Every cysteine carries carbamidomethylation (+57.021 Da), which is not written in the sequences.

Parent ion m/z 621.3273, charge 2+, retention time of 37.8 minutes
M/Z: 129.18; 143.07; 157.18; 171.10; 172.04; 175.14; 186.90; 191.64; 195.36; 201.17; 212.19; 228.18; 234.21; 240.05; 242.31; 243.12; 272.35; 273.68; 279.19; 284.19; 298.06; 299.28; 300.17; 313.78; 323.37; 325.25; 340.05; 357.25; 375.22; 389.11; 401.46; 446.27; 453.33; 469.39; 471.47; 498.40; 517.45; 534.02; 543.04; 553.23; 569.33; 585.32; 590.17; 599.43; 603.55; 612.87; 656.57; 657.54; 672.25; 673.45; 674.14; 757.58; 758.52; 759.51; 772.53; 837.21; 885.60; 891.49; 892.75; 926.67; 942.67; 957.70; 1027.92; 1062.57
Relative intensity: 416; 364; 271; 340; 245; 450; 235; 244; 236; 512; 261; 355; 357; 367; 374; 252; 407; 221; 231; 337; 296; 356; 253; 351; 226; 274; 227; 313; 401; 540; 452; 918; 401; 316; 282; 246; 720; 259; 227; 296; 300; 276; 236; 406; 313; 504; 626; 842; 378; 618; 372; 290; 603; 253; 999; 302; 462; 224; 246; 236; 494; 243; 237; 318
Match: NGQGIVGVAPDSK (prob. 99%)
Mods: none
Chemical formula: C52H88N16O19
Calculated mass: 1240.6412 Da
Mass error: -0.9 ppm
Bond coverage: 7 of 12
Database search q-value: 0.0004
Source protein: Probable subtilase-type serine protease DR_A0283 (DR_A0283, Q9RYM8)
Observed mass: 1240.640 Da
Matched peaks: 772.53 y8 | 446.27 y4 | 517.45 y5 | 673.45 y7 | 942.67 y10 | 885.60 y9 | 129.18 y1-H2O | 272.35 a3 | 453.33 b5-NH3 | 234.21 y2 | 357.25 b4 | 569.33 b6 | 300.17 b3

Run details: Proteolysis: trypsin. Fragmentation method: HCD. Fragment masses are of low resolution, good to about 0.5 m/z.